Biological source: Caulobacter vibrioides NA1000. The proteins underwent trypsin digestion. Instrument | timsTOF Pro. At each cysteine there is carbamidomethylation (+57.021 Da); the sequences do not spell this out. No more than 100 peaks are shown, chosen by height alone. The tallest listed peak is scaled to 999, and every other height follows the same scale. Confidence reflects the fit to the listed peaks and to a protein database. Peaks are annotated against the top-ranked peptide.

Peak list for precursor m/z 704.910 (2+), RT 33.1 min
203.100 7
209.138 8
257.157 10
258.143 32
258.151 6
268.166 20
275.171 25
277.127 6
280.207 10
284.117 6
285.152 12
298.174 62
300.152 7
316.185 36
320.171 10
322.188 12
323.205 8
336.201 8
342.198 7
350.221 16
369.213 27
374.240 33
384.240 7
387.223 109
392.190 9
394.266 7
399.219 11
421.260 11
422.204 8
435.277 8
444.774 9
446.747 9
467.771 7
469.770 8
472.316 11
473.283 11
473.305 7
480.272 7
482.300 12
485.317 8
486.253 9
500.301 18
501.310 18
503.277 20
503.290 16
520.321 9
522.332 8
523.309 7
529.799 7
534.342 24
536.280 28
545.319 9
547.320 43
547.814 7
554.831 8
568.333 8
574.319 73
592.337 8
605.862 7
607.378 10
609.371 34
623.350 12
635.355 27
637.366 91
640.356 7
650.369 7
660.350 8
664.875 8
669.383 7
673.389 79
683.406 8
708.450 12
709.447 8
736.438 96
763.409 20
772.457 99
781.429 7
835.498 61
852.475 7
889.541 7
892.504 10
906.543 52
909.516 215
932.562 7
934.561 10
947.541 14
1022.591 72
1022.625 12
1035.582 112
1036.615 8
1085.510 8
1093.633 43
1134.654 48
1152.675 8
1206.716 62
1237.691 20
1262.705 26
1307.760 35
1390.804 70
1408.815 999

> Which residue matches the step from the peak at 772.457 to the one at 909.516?
For a gap of 137.059, the match is histidine (H), with residue mass 137.059.

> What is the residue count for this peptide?
13 residues long.

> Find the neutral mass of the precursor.
By the relation M = (m/z − 1.00728) × 2, M is 1407.805 Da.

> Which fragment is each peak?
275.171: y2 +QK
374.240: y3 +V
503.277: y4 +E
574.319: y5 +A
673.389: y6 +V
772.457: y7 +V
909.516: y8 +H
1022.591: y9 +L
1093.633: y10 +A
547.320: y10(2+)
1206.716: y11 +L
1307.760: y12 +T
203.100: b2 +TT
316.185: b3 +L
387.223: b4 +A
500.301: b5 +L
637.366: b6 +H
736.438: b7 +V
835.498: b8 +V
906.543: b9 +A
1035.582: b10 +E
1134.654: b11 +V
1262.705: b12 +Q
258.143: y2-NH3
486.253: y4-NH3
446.747: y8-NH3(2+)
503.290: y9-NH3(2+)
298.174: b3-H2O
369.213: b4-H2O
482.300: b5-H2O
444.774: b9-H2O(2+)
623.350: b12-NH3(2+)
472.316: a5
609.371: a6
1408.815: prec
300.152: internal-VAE
322.188: internal-ALH
336.201: internal-HVV
350.221: internal-LHV

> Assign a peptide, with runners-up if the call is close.
- TTLALHVVAEVQK, probability 0.99

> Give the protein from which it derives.
Protein RecA (recA, B8H3I7), residues 84 to 96.

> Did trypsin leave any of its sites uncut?
None.

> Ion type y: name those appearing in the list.
y2, y3, y4, y5, y6, y7, y8, y9, y10, y11 and y12.